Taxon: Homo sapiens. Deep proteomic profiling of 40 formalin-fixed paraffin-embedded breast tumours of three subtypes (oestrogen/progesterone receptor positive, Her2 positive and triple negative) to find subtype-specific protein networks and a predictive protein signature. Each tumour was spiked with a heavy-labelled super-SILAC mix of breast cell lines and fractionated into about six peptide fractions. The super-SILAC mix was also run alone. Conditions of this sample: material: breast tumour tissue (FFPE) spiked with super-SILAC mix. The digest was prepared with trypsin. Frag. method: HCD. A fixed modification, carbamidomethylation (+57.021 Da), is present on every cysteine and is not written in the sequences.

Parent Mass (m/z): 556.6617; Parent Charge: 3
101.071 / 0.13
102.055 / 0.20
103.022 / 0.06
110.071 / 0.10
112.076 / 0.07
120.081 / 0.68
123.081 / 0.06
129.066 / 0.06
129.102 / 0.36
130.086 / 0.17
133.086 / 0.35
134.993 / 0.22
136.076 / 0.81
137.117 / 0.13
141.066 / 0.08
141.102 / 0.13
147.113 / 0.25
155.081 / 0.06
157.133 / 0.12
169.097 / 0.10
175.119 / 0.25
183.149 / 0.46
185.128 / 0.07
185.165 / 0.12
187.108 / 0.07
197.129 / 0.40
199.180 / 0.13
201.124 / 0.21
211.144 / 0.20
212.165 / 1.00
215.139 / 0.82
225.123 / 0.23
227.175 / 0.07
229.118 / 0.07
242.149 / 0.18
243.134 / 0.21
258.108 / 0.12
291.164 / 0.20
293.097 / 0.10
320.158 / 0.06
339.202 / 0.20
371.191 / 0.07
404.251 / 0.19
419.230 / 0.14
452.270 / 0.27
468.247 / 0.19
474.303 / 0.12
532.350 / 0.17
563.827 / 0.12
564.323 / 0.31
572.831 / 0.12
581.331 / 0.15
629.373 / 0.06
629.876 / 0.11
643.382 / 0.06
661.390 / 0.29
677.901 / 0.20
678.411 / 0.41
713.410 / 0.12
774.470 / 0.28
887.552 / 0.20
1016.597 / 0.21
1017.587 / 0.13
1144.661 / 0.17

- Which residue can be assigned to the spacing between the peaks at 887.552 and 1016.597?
  The spacing comes out at 129.045. That corresponds to glutamate (E), residue mass 129.043.

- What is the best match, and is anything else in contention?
  ELAPLQELIEKLGSK (prob. 0.99)

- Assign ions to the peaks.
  {"147.113": "y1", "291.164": "y3", "404.251": "y4", "532.350": "y5", "661.390": "y6", "774.470": "y7", "887.552": "y8", "1016.597": "y9", "1144.661": "y10", "572.831": "y10^2+", "629.373": "y11^2+", "677.901": "y12^2+", "452.270": "y12^3+", "713.410": "y13^2+", "243.134": "b2", "129.102": "y1-H2O", "130.086": "y1-NH3", "643.382": "y6-H2O", "563.827": "y10-H2O^2+", "564.323": "y10-NH3^2+", "225.123": "b2-H2O", "102.055": "a1", "215.139": "a2", "339.202": "internal PLQ", "371.191": "internal LQE", "468.247": "internal PLQE", "581.331": "internal PLQEL", "101.071": "immonium Q"}